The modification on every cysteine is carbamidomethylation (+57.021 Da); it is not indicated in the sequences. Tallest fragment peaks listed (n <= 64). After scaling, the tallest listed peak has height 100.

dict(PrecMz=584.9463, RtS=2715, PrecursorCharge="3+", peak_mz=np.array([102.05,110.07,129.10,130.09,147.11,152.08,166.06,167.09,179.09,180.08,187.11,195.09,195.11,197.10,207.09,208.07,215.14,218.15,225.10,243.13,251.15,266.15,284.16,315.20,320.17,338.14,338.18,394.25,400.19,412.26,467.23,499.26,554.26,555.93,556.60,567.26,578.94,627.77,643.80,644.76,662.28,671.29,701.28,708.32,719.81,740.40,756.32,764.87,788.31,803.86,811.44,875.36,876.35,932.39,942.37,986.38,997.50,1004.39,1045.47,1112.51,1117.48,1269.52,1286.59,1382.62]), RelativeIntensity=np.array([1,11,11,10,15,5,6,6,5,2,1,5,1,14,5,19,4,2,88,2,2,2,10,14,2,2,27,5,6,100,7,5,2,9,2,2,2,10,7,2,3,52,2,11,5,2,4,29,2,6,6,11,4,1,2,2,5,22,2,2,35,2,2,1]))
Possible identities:
1. SHLESSDGEAGRDPPAK [secure, 99%]
Mods: none
Matched intensity: 75%
Protein match: Adhesion G protein-coupled receptor E5 (ADGRE5, P48960)
Measured neutral mass: 1751.817 Da
Marked peaks:
- imm E, 102.05
- imm H, 110.07
- y(1)-H2O, 129.10
- y(1)-NH3, 130.09
- y(1), 147.11
- internal PP, 195.11
- a(2), 197.10
- b(2)-H2O, 207.09
- internal LE-CO, 215.14
- y(2), 218.15
- b(2), 225.10
- internal LE, 243.13
- internal HL, 251.15
- internal PPA, 266.15
- y(3), 315.20
- b(3)-H2O, 320.17
- b(3), 338.18
- y(4)-H2O, 394.25
- internal AGRD, 400.19
- y(4), 412.26
- b(4), 467.23
- y(10)(2+), 499.26
- b(5), 554.26
- y(16)(3+), 555.93
- precursor-H2O(3+), 578.94
- y(13)(2+), 643.80
- b(13)-H2O(2+), 662.28
- b(13)(2+), 671.29
- y(14)(2+), 708.32
- b(14)(2+), 719.81
- y(7), 740.40
- b(7), 756.32
- y(15)(2+), 764.87
- b(16)(2+), 803.86
- y(8), 811.44
- b(9), 942.37
- y(10), 997.50
- y(13), 1286.59

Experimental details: The sample material stems from Homo sapiens. Fragmentation mode: HCD.